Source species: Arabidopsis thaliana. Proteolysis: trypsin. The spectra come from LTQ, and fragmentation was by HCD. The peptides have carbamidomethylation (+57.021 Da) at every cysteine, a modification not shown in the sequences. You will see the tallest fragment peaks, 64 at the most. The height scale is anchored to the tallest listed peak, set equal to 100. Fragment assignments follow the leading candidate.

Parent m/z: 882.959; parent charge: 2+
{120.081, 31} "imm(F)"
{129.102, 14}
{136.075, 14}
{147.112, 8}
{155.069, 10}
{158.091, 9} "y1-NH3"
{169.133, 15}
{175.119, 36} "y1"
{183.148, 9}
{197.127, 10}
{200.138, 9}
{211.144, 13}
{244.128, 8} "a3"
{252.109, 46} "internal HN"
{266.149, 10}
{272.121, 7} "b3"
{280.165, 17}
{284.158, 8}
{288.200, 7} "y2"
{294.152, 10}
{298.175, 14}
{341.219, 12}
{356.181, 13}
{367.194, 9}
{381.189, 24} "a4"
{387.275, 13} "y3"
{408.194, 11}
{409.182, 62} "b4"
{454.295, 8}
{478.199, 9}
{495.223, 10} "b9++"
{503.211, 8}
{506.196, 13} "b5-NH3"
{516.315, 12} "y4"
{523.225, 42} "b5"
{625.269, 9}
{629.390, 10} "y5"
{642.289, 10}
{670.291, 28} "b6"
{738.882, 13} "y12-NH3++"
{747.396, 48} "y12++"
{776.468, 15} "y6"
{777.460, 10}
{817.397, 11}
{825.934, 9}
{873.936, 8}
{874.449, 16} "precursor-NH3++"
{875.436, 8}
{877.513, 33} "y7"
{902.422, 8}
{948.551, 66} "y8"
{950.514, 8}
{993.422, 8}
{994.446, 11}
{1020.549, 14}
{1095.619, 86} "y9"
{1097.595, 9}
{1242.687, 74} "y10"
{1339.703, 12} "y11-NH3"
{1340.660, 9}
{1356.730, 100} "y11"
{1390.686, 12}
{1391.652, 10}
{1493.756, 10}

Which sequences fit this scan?
DGVHNFFATFIEVLR
Probability correct: 99%
Alternative assignments: none in contention

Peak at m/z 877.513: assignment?
Assignment for m/z 877.513: y7, i.e. the last 7 residues (TFIEVLR), charge 1+.